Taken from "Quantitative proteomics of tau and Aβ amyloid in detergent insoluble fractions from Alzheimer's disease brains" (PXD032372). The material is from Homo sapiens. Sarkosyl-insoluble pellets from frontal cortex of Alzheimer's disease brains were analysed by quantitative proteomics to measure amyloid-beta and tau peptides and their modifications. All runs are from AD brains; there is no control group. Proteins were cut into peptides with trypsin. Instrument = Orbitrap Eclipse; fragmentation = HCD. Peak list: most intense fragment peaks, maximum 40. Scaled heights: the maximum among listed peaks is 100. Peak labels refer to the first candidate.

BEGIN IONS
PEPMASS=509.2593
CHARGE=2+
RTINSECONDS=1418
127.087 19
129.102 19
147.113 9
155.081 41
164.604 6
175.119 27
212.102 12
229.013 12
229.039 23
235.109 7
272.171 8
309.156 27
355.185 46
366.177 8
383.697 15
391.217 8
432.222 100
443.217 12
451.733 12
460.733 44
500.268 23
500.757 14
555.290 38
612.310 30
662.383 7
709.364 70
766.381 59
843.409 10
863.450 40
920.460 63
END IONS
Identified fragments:
a2: 127.087
b2: 155.081
y1: 175.119
int GPG: 212.102
b4: 309.156
y7 2+: 355.185
y8 2+: 383.697
y9 2+: 432.222
y10-H2O 2+: 451.733
y10 2+: 460.733
y5: 555.290
y6: 612.310
y7: 709.364
y8: 766.381
y10: 920.460
Possible peptides: {"PGPGPGPGPER": "99%"}
Molecular formula: C44H68N14O14
Error: +0.1 ppm
Cleavages seen: 7 of 10
Taxon: Homo sapiens
Order not shown by the fragments: P7-E10